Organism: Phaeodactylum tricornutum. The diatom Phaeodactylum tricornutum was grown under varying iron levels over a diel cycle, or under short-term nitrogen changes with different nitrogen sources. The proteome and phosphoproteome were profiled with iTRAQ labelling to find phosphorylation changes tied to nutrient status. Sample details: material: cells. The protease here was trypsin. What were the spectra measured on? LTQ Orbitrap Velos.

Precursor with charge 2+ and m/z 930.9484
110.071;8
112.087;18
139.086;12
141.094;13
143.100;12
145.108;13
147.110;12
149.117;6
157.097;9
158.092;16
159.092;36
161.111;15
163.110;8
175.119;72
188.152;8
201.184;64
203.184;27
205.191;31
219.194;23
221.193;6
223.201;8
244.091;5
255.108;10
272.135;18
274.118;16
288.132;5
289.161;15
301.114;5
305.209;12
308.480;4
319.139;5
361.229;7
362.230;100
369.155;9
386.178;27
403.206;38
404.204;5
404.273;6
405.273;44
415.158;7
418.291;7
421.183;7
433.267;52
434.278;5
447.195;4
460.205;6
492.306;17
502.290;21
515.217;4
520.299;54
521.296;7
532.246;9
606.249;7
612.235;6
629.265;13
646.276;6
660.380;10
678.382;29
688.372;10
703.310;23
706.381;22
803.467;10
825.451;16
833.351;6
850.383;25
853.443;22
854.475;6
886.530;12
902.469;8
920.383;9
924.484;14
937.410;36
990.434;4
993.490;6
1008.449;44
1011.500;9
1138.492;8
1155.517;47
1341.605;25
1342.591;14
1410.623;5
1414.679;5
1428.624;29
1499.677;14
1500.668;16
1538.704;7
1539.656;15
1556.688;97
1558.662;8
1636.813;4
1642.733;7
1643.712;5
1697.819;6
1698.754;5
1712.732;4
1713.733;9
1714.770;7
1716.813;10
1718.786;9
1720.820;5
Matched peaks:
112.087,imm R-NH3
158.092,y1-NH3
159.092,imm W
175.119,y1
244.091,int(NE)
272.135,y2-NH3
274.118,int(SW)
289.161,y2
301.114,int(GNE)
319.139,int(FGN)
362.230,b1
386.178,y3-NH3
403.206,y3
405.273,a2
415.158,int(GNEN)
421.183,int(SWF)
433.267,b2
460.205,y8-H2O++
492.306,a3
502.290,b3-H2O
515.217,y4-NH3
520.299,b3
532.246,y4
629.265,y5-NH3
678.382,a4
688.372,b4-H2O
703.310,y6
706.381,b4
825.451,a5
833.351,y7-NH3
850.383,y7
853.443,b5
920.383,y8-NH3
924.484,b6
937.410,y8
990.434,y9-H2O
993.490,b7-H2O
1008.449,y9
1011.500,b7
1138.492,y10-NH3
1155.517,y10
1341.605,y11
1410.623,y12-H2O
1428.624,y12
1499.677,y13
1500.668,y13 iso1
Proposed peptides:
  [iTRAQ8plex]-GASWFASFGNENNR	99%
Elemental formula: C75[13C]7H117N24[15N]O25; Calculated mass: 1859.8858 Da; Error: -1.9 ppm; Intensity explained: 62%; Protein match: NADH dehydrogenase [ubiquinone] flavoprotein 1, mitochondrial (PHATR_43944, B5Y4V1); Species: Phaeodactylum tricornutum; Neutral mass: 1859.882 Da; Stretches of unproven order: G9-N10